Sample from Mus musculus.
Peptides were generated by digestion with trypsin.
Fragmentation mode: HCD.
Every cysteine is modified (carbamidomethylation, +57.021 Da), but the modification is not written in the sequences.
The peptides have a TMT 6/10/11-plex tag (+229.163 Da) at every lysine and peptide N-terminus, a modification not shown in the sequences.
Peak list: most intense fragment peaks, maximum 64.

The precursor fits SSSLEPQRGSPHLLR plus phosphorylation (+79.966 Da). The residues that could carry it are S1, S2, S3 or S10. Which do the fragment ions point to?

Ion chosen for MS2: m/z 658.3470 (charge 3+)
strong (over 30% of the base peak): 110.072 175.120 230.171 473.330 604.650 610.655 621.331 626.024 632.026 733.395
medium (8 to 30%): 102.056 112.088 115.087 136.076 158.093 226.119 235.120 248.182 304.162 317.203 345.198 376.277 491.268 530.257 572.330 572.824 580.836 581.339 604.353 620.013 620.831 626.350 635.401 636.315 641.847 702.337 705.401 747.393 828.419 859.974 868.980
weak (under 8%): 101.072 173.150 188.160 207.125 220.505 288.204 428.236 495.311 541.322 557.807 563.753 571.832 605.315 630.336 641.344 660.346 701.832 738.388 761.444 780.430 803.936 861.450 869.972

Looking at b3 at 491.268, b4 at 604.353 and b5 at 733.395, the match is with S10, not with S3. Judged by b3 at 491.268, b4 at 604.353 and b5 at 733.395, the fit is to S10 and not to S2. b1 at 317.203, b3 at 491.268 and b5 at 733.395 will fit S10 but will not fit S1. The modification is located at S10, i.e. SSSLEPQRGS(+79.97)PHLLR.

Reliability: 0.99
Annotated peaks: Imm-Q (101.072), Imm-E (102.056), Imm-H (110.072), Imm-R-NH3 (112.088), y1-NH3 (158.093), y1 (175.120), tag ion (230.171), y2 (288.204), b1 (317.203), b3 (491.268), b8^2+ (557.807), y10-H3PO4^2+ (571.832), b4 (604.353), y5 (635.401), a5 (705.401), b5 (733.395), y7-H3PO4 (761.444)